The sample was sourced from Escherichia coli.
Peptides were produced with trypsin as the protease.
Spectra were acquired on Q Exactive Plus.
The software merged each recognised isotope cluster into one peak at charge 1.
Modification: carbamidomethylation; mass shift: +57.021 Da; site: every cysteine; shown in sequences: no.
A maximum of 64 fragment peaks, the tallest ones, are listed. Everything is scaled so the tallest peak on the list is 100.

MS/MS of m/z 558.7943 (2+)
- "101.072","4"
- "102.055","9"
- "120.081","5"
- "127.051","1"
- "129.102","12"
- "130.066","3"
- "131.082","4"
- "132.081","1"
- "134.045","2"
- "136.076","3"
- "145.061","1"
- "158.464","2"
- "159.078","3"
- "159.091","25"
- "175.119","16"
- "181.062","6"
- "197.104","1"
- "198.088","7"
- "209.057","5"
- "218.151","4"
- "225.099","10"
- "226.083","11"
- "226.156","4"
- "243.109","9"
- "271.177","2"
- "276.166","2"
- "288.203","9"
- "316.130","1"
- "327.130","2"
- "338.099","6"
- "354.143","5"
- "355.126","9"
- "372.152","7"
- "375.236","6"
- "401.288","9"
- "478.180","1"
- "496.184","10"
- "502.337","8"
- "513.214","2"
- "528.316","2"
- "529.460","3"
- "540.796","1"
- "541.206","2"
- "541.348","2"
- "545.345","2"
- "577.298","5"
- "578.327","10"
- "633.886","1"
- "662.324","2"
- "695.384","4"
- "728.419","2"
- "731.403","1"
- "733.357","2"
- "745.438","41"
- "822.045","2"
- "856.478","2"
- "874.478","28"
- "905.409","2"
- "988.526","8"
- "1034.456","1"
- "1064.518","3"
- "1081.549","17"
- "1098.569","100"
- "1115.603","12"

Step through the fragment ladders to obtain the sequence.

The 2+ precursor ion, m/z 558.7943, has neutral mass 1115.574 Da.

y series | from C-terminus | start H2O + H+ (19.018):
y1 175.119: +156.101 = R
y2 288.203: +113.084 = L/I
y3 401.288: +113.085 = L/I
y4 502.337: +101.049 = T
y6 745.438: +243.101 = maybe D + Q, or E + N, or G + W; order not shown
y7 874.478: +129.040 = E
y8 988.526: +114.048 = N
Final y -> MH+: 128.06 = Q

b series, read from the N-terminus, beginning at a proton (1.007):
b2 243.109: +242.102 = maybe N + Q; order not shown
b3 372.152: +129.043 = E

Combined: QNE<gap 243.101>TLLR. These steps give only the mass of each gap. Mass does not tell L from I, so L stands for either.

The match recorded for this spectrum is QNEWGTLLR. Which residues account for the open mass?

WG accounts for the 243.101 gap (calc. 243.101).
Calculated mass 1115.572 Da; observed 1115.574 Da.

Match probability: 99%
Matched peaks:
745.44: y6
874.48: y7
159.09: W immonium
175.12: y1
226.08: b2-17
225.10: b2-18
243.11: b2
355.13: b3-17
102.06: E immonium
401.29: y3
288.20: y2
502.34: y4
988.53: y8
372.15: b3
354.14: b3-18
131.08: internal-GT-28
101.07: a1
159.08: internal-GT
541.21: b4-17
541.35: y5-18
271.18: y2-17
316.13: internal-EW